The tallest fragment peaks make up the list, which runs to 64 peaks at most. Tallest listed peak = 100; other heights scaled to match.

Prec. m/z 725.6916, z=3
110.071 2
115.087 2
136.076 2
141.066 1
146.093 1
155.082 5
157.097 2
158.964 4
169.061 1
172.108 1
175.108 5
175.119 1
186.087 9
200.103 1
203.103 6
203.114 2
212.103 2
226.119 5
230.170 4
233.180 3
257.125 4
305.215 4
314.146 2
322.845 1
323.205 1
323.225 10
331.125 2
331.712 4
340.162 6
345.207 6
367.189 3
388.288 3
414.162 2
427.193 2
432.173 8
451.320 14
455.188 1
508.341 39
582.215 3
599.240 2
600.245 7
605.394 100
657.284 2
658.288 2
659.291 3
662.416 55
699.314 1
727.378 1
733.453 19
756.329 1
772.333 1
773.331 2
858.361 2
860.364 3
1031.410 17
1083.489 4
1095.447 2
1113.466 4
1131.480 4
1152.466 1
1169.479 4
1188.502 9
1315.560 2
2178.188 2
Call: TTGGDPQNSGDVGAGQAGPGK(tmtpro) (confidence 90%)
Modifications: a TMTpro tag on K21
Mass error: +0.2 ppm
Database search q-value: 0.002
Precursor neutral mass: 2174.053 Da
Identified fragments:
int(GP): 155.082
int(VG): 157.097
int(QA-CO): 172.108
a2: 175.108
int(GQ): 186.087
int(QA): 200.103
b2: 203.103
int(GPG): 212.103
int(PQ): 226.119
int(AGQ): 257.125
intact tag: 305.215
int(GAGQ): 314.146
int(TGGD): 331.125
y4++: 331.712
int(PQN): 340.162
b5-H2O: 414.162
int(PQNS): 427.193
b5: 432.173
y1: 451.320
int(DPQN): 455.188
y2: 508.341
int(PQNSGD): 599.240
y3: 605.394
b7: 657.284
y4: 662.416
y5: 733.453
b9: 858.361
b13-NH3: 1169.479

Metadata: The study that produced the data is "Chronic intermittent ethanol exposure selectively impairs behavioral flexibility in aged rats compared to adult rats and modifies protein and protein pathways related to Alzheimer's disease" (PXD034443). Species of origin: Rattus norvegicus. The peptides come from proteins digested with trypsin. Instrument = Q Exactive HF.